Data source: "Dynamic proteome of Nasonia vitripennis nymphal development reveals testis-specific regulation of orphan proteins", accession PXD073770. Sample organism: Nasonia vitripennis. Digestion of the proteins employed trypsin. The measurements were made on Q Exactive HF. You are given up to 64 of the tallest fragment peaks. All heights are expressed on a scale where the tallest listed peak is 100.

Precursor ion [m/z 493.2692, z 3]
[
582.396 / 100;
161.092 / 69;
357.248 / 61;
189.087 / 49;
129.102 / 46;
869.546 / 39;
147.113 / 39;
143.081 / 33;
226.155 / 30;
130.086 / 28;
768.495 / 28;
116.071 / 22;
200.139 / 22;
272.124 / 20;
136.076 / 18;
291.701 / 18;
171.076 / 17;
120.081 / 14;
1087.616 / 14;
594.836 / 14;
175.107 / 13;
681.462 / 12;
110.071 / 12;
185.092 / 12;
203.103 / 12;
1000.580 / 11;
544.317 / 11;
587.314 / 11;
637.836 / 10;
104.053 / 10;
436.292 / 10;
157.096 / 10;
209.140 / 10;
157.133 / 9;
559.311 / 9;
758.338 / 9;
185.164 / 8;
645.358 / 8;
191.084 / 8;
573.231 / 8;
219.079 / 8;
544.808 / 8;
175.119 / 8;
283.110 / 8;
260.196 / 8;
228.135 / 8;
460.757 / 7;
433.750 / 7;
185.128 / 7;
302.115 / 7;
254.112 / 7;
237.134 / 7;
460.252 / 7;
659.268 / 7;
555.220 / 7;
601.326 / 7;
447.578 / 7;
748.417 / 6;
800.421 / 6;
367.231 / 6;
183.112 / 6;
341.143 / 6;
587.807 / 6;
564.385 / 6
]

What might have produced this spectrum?
TSTTSMTSVPKPLK
Estimated probability: 0.99

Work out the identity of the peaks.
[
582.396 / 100 y5;
161.092 / 69 a2;
357.248 / 61 y3;
189.087 / 49 b2;
129.102 / 46 y1-H2O;
869.546 / 39 y8;
147.113 / 39 y1;
143.081 / 33 unknown;
226.155 / 30 int PK;
130.086 / 28 y1-NH3;
768.495 / 28 y7;
116.071 / 22 unknown;
200.139 / 22 unknown;
272.124 / 20 b3-H2O;
136.076 / 18 unknown;
291.701 / 18 y5^2;
171.076 / 17 b2-H2O;
120.081 / 14 unknown;
1087.616 / 14 y10;
594.836 / 14 y11^2;
175.107 / 13 int TT-CO;
681.462 / 12 y6;
110.071 / 12 unknown;
185.092 / 12 int TT-H2O;
203.103 / 12 int TT;
1000.580 / 11 y9;
544.317 / 11 unknown;
587.314 / 11 unknown;
637.836 / 10 unknown;
104.053 / 10 imm. M;
436.292 / 10 int PKPL;
157.096 / 10 unknown;
209.140 / 10 unknown;
157.133 / 9 unknown;
559.311 / 9 unknown;
758.338 / 9 unknown;
185.164 / 8 unknown;
645.358 / 8 y12^2;
191.084 / 8 int SM-CO;
573.231 / 8 unknown;
219.079 / 8 int SM;
544.808 / 8 unknown;
175.119 / 8 unknown;
283.110 / 8 unknown;
260.196 / 8 y2;
228.135 / 8 unknown;
460.757 / 7 unknown;
433.750 / 7 unknown;
185.128 / 7 unknown;
302.115 / 7 unknown;
254.112 / 7 unknown;
237.134 / 7 unknown;
460.252 / 7 unknown;
659.268 / 7 unknown;
555.220 / 7 unknown;
601.326 / 7 unknown;
447.578 / 7 unknown;
748.417 / 6 unknown;
800.421 / 6 unknown;
367.231 / 6 unknown;
183.112 / 6 unknown;
341.143 / 6 unknown;
587.807 / 6 unknown;
564.385 / 6 unknown
]

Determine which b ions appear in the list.
b2.

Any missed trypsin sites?
None were missed.

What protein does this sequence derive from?
26S proteasome non-ATPase regulatory subunit 2 (100121377, A0A7M7GEY0), residues 66 to 79.

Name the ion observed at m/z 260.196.
m/z 260.196 represents y2, namely the last 2 residues (LK), charge 1+.